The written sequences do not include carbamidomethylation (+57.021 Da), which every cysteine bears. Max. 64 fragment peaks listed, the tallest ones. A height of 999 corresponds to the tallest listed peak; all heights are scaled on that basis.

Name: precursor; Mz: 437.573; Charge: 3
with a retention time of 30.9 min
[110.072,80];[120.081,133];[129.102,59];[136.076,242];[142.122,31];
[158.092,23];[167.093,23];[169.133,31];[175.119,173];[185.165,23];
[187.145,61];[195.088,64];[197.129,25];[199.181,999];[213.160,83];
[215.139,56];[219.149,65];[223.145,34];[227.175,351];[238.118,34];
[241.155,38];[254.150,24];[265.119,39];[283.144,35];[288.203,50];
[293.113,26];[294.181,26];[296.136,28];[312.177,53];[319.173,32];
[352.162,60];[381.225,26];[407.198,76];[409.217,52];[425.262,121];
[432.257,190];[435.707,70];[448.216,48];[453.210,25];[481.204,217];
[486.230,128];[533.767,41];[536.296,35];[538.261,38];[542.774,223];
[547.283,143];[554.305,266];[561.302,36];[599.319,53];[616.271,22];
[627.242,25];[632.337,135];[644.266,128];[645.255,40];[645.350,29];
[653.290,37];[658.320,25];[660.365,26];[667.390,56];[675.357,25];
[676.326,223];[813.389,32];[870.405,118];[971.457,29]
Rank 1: LLLTGHEDGTVR (99%)
Theoretical neutral mass: 1309.6990 Da; Share of listed intensity explained: 57%; Bond coverage: 9 of 11
Assignments: 110.07 immonium H, 158.09 y1-NH3, 167.09 internal-GH-CO, 175.12 y1, 187.15 internal-LT-CO, 195.09 internal-GH, 197.13 internal-LT-H2O, 199.18 a2, 215.14 internal-LT, 227.18 b2, 296.14 internal-TGH, 407.20 y7^2, 409.22 internal-LTGH, 432.26 y4, 435.71 y8^2, 486.23 y9^2, 533.77 y10-H2O^2, 542.77 y10^2, 547.28 y5, 599.32 y11^2, 658.32 y6-H2O, 676.33 y6, 813.39 y7, 870.41 y8, 971.46 y9

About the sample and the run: The sample was taken from Homo sapiens. Precursor fragmentation: HCD.